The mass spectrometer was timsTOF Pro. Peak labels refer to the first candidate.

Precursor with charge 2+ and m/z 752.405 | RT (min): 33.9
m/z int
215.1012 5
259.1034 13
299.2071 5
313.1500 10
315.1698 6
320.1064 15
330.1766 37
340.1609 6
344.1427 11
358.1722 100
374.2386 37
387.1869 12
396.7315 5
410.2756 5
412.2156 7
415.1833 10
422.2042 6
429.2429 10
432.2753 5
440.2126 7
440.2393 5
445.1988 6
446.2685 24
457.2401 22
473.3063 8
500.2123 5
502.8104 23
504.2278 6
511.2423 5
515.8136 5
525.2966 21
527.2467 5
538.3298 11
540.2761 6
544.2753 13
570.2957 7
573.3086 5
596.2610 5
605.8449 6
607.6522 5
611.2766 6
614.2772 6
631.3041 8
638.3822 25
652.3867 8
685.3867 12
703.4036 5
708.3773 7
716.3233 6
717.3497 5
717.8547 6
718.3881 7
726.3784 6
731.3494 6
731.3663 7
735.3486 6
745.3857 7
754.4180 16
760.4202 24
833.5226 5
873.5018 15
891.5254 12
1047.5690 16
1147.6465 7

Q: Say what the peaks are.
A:
ion	m/z
y4	374.24
y5 +V	473.31
y7 +ET	703.40
y8 +G	760.42
y9 +I	873.50
y11 +SS	1047.57
b3 +GSN	259.10
b4 +V	358.17
b5 +V	457.24
b6 +S	544.28
b7 +S	631.30
y3-H2O	299.21
y7-H2O	685.39
b4-H2O	340.16
b5-NH3	440.21
b6-NH3	527.25
b7-NH3	614.28
b8-H2O	726.38
a4	330.18
a5	429.24
SIGE internal	387.19

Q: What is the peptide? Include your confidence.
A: GSNVVSSIGETVGKLG
Match confidence: 99%

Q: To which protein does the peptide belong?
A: Seed biotin-containing protein SBP65 (LOC101504303, A0A1S2XET4, Cicer arietinum), residues 489 to 504.

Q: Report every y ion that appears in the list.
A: y4, y5, y7, y8, y9 and y11.

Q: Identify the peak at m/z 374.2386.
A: m/z 374.2386, ion y4, the last 4 residues (GKLG), charge 1+.

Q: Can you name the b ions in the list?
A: b3, b4, b5, b6 and b7.